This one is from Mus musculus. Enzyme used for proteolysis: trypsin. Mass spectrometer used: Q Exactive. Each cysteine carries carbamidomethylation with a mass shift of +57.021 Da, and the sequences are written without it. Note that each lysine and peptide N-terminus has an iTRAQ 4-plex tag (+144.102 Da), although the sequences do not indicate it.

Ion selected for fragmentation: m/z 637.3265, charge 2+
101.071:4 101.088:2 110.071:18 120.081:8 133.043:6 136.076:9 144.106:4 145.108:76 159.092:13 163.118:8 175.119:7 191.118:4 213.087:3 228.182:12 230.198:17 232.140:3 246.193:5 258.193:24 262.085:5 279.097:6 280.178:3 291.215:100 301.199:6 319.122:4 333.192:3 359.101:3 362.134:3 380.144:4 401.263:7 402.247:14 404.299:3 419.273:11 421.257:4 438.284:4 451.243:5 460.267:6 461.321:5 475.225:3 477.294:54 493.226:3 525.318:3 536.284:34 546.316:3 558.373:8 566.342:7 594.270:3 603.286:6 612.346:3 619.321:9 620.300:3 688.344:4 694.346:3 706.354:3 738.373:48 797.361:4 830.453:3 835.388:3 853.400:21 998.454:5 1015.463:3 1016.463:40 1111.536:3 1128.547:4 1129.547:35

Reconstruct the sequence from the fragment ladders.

In neutral form, the 2+ precursor at m/z 637.3265 has a mass of 1272.638 Da.

y ladder, starting at 19.018 for water plus a proton, read from the C-terminus:
y1 291.215: +272.197 = K(+144.10)
y2 477.294: +186.079 = W
y4 738.373: +261.079 = a gap that could be C(+57.02) + T, or M(+15.99) + N
y5 853.400: +115.027 = D
y6 1016.463: +163.063 = Y
Whole peptide (MH+) minus the last y ion: 257.18 = L/I with the terminal +144.10

b ladder, starting at 1.007 for a proton, read from the N-terminus:
b1 258.193: +257.186 = L/I with the terminal +144.10
b2 421.257: +163.064 = Y
b3 536.284: +115.027 = D
b5 797.361: +261.077 = a gap that could be C(+57.02) + T, or M(+15.99) + N
Last b ion to whole peptide (MH+, less water): 458.27 = a gap that could be K(+144.10) + W

That gives LYD[gap 261.077]WK; these steps do not settle the rest. L = Leu or Ile.

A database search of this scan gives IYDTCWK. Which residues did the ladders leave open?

261.077 Da is TC[Carbamidomethyl], whose residues add up to 261.078.
Calculated mass 1272.642 Da; observed 1272.638 Da.

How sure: very strong, 98%
Peak annotations:
imm(C(cam))	133.043
imm(Y)	136.076
whole tag	145.108
imm(W)	159.092
a1	230.198
b1	258.193
int(TC)	262.085
int(YD)	279.097
y1	291.215
int(YDT-H2O)	362.134
int(YDT)	380.144
b2	421.257
y2-NH3	460.267
y2	477.294
b3	536.284
b4-H2O	619.321
y3-NH3	620.300
y4	738.373
b5	797.361
y5-H2O	835.388
y5	853.400
y6-H2O	998.454
y6	1016.463